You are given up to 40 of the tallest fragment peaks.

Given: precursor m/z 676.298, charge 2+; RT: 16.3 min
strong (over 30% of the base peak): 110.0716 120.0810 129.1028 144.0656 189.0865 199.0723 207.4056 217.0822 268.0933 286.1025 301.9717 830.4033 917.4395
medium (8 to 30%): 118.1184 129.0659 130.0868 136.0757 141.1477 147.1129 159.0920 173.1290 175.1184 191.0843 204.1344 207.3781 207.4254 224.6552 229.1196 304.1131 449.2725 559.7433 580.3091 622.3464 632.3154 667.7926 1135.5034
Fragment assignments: [(129.1028, "y1-H2O"), (130.0868, "y1-NH3"), (136.0757, "immonium Y"), (147.1129, "y1"), (189.0865, "a2"), (199.0723, "b2-H2O"), (217.0822, "b2"), (286.1025, "b3-H2O"), (304.1131, "b3"), (449.2725, "y4"), (559.7433, "y10-NH3^2+"), (580.3091, "y5"), (667.7926, "prec-NH3^2+"), (830.4033, "y7"), (917.4395, "y8"), (1135.5034, "y10")]
Peptide matches:
1) DTSMSSYMSSKK: confident
Molecular formula: C54H90N14O22S2 | Calculated monoisotopic mass: 1350.5796 Da | Share of listed intensity explained: 55% | Backbone bonds with an ion: 7 of 11 | Precursor neutral mass: 1350.581 Da

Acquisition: Protease used: trypsin. Which instrument and fragmentation? Q Exactive and HCD.